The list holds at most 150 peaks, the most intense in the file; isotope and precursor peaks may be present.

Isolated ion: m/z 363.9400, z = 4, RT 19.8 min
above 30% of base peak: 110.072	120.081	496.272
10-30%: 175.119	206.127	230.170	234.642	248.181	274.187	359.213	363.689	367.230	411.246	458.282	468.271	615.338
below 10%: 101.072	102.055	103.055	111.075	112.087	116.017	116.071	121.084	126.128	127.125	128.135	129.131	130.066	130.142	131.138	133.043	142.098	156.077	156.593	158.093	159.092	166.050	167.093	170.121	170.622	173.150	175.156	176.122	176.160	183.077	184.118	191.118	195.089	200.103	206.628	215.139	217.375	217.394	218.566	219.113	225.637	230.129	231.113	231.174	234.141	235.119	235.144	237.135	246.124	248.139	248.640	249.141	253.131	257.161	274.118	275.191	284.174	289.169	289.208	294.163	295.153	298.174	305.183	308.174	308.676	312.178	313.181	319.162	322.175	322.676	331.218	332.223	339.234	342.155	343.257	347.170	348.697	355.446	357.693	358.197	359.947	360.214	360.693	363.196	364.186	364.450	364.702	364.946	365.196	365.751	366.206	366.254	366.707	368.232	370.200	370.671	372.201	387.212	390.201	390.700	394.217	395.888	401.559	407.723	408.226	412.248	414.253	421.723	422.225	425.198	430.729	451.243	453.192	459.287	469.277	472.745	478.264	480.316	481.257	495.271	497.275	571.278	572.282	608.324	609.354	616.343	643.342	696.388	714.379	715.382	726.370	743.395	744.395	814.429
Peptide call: (+229.16)-HLESWC(+57.02)VHR (prob. 99%)
Chemical formula: C61[13C]4H98N19[15N]O16S
Calculated monoisotopic mass: 1451.7295 Da
Intensity explained: 30%
Bonds covered: 8 of 8
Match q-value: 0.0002
Protein match: NADH dehydrogenase [ubiquinone] 1 beta subcomplex subunit 9 (Ndufb9, B5DER0)
Protein positions: 26-34
Peaks accounted for:
ion	m/z
y1	175.119
y2	312.178
y2(2+)	156.593
y3	411.246
y3(2+)	206.127
y4	571.278
b1	367.230
b1(2+)	184.118
b2	480.316
b3	609.354
b3(2+)	305.183
b4	696.388
b4(2+)	348.697
y1-17	158.093
y2-17	295.153
y3-17	394.217
y5-17(2+)	370.671
a1	339.234
E immonium	102.055
H immonium	110.072
R-17 immonium	112.087
C(cam) immonium	133.043
W immonium	159.092
intact tag	230.170
reporter ion	126.128
reporter ion	127.125
reporter ion	128.135
reporter ion	129.131
reporter ion	130.142
reporter ion	131.138
H immonium+i	111.075
y1+i	176.122
y3(2+)+i	206.628
intact tag+i	231.174
y2+i	313.181
b1+i	368.232
y3+i	412.248
y4+i	572.282

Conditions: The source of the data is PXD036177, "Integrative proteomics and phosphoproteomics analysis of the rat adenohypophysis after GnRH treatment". Source organism: Rattus norvegicus. The protease used was trypsin. Instrument: Q Exactive HF, HCD.